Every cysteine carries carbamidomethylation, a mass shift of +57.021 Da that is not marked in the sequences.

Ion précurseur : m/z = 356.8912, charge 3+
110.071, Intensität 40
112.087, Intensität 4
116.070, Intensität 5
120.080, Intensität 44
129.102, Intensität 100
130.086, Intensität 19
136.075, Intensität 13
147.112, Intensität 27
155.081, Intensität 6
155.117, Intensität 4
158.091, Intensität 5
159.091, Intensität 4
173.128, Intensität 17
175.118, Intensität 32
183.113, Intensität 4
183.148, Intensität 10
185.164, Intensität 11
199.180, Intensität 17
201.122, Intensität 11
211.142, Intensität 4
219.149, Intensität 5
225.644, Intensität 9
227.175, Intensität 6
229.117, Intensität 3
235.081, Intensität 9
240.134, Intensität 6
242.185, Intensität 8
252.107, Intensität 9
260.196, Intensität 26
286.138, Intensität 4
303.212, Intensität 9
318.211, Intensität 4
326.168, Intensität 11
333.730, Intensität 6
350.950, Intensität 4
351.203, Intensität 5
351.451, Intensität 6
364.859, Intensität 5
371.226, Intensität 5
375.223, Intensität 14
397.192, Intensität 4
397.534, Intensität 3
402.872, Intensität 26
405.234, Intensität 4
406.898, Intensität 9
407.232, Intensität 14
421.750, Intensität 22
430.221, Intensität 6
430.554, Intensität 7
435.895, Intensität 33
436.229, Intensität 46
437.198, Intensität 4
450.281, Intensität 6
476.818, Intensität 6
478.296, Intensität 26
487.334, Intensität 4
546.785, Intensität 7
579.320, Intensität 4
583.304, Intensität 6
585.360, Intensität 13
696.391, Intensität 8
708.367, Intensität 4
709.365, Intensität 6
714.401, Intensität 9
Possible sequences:
  IIKEPIDLK (99%)
Modifications: none
Formula: C50H89N11O14
Monoisotopic mass: 1067.6590 Da
Intensity explained: 39%
Backbone bonds with an ion: 7 of 8
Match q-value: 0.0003
From protein: Protein polybromo-1 (PBRM1, Q86U86)
Position in protein: 223-231
Peptide ends: one end was not made by the enzyme
Residues whose order the peaks leave open: P5-I6
Explained peaks: 129.102: y1-H2O+, 130.086: y1-NH3+, 147.112: y1+, 199.180: a2+, 227.175: b2+, 242.185: y2-H2O+, 260.196: y2+, 326.168: int PID, 371.226: int IKE, 375.223: y3+, 421.750: y7++, 478.296: y8++, 585.360: y5+, 696.391: y6-H2O+, 714.401: y6+

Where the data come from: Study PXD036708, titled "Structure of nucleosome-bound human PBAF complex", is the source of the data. The analysed material came from Homo sapiens. Structural study of the recombinant 13-subunit human PBAF chromatin remodeling complex bound to an in vitro acetylated nucleosome in the ADP-BeF3 state. Cross-linking mass spectrometry of the PBAF-nucleosome complex supported cryo-EM model building; the three runs are repeat injections of one cross-linked sample. Experimental condition: strain: Expi293F; material: purified recombinant PBAF complex bound to acetylated nucleosome; treatment: DSS cross-linking with ADP-BeF3. The sample was digested using trypsin. Instrument: Q Exactive (fragmentation by HCD).